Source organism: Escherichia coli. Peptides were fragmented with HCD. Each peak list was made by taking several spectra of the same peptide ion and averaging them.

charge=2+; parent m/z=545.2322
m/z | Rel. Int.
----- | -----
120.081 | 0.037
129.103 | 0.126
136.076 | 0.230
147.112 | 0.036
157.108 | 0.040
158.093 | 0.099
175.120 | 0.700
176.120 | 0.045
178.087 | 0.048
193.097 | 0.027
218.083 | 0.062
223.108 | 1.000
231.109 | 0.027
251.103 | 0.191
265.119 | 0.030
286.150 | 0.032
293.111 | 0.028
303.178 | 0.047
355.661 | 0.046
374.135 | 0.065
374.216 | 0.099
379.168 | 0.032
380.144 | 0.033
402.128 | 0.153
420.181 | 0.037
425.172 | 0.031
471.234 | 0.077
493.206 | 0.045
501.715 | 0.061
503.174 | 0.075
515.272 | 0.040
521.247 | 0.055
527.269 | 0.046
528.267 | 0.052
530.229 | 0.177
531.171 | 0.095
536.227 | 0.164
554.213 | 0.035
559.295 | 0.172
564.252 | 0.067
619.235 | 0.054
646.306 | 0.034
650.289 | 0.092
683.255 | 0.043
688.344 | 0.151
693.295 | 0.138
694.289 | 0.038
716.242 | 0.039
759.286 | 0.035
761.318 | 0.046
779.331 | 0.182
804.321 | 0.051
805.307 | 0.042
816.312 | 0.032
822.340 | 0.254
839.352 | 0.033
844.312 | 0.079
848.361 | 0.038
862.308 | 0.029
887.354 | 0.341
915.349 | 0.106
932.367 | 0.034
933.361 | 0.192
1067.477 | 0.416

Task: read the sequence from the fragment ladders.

At charge 2+, a precursor m/z of 545.2322 gives a neutral mass of 1088.450 Da.

From a start of water plus a proton (19.018), the y ions read from the C-terminal end:
y1 175.120: +156.102 = R
y? 303.178: +128.058 = a mass that would fit Q, or A + G
y? 374.216: +71.038 = A
y? 559.295: +185.079 = a mass that would fit A + N, or G + Q
y? 688.344: +129.049 = E
Final y -> MH+: 401.11 = a stretch of undetermined residues

b ladder, starting at 1.007 for a proton, read from the N-terminus:
b2 251.103: +250.096 = a mass that would fit C + F, or S + Y
b3 402.128: +151.025 = E(+21.98)
b4 531.171: +129.043 = E
b? 844.312: +313.141 = a stretch of undetermined residues
b? 915.349: +71.037 = A
From the end of the b ladder to the whole peptide (MH+, less water): 156.10 = R

Given the precursor mass, the b ion at 844.312 and the y ion at 303.178 break bonds that are 57.03 apart: G

Partial sequence: [gap 250.096]E(+21.98)E[gap 185.079]AGAR.

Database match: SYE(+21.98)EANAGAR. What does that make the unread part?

250.096 = SY (calculated 250.095)
185.079 = AN (calculated 185.080)
Peptide mass: 1088.450 Da (calculated).

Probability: 99%
Assigned peaks:
m/z 136.076: immonium Y
m/z 157.108: y1-18
m/z 158.093: y1-17
m/z 175.120: y1
m/z 176.120: y1 isotope
m/z 223.108: a2
m/z 251.103: b2
m/z 286.150: y3-17
m/z 303.178: y3
m/z 374.135: a3
m/z 374.216: y4
m/z 402.128: b3
m/z 420.181: y8^2+
m/z 471.234: y5-17
m/z 493.206: y9-17^2+
m/z 501.715: y9^2+
m/z 503.174: a4
m/z 531.171: b4
m/z 536.227: p-18^2+
m/z 559.295: y6
m/z 688.344: y7
m/z 816.312: a8
m/z 822.340: y8-17
m/z 844.312: b8
m/z 887.354: a9
m/z 915.349: b9